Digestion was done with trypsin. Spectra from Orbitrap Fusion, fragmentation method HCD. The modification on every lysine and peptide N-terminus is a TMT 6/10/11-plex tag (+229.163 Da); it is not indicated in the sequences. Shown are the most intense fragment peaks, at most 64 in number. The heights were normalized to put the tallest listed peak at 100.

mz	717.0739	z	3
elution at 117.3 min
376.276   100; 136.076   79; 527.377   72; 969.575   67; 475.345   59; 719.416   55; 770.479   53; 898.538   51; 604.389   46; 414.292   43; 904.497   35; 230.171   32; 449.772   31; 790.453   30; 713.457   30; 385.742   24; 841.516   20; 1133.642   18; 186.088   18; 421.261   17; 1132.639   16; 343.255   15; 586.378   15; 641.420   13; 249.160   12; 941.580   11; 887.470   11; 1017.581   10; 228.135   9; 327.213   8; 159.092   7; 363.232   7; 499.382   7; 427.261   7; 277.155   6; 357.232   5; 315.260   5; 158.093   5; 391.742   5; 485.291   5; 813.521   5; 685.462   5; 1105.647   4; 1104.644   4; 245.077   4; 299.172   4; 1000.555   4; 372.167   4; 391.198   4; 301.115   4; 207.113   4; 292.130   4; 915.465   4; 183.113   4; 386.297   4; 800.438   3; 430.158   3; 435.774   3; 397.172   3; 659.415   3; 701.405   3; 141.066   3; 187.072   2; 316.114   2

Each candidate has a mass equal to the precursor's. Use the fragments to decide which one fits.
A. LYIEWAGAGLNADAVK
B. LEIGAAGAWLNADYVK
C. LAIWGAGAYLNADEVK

C fits best. Ion matches (b and y): 4 for A, 3 for B and 16 for C.

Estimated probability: 0.99
Peak identities: 376.28 = y1 | 475.35 = y2 | 604.39 = y3 | 719.42 = y4 | 790.45 = y5 | 904.50 = y6 | 1017.58 = y7 | 343.26 = b1 | 414.29 = b2 | 527.38 = b3 | 713.46 = b4 | 770.48 = b5 | 841.52 = b6 | 898.54 = b7 | 969.58 = b8 | 1132.64 = b9 | 586.38 = y3-H2O | 701.41 = y4-H2O | 887.47 = y6-NH3 | 1000.56 = y7-NH3 | 315.26 = a1 | 386.30 = a2 | 499.38 = a3 | 685.46 = a4 | 813.52 = a6 | 941.58 = a8 | 1104.64 = a9 | 158.09 = internal NA-CO | 186.09 = internal NA | 187.07 = internal AD | 228.14 = internal LN | 245.08 = internal DE | 249.16 = internal YL-CO | 277.16 = internal YL | 292.13 = internal GAY | 299.17 = internal LNA | 301.12 = internal NAD | 316.11 = internal ADE | 372.17 = internal WGAG | 391.20 = internal YLN | 430.16 = internal NADE | 136.08 = imm. Y | 159.09 = imm. W | 230.17 = whole tag | 1105.65 = a9 13C | 1133.64 = b9 13C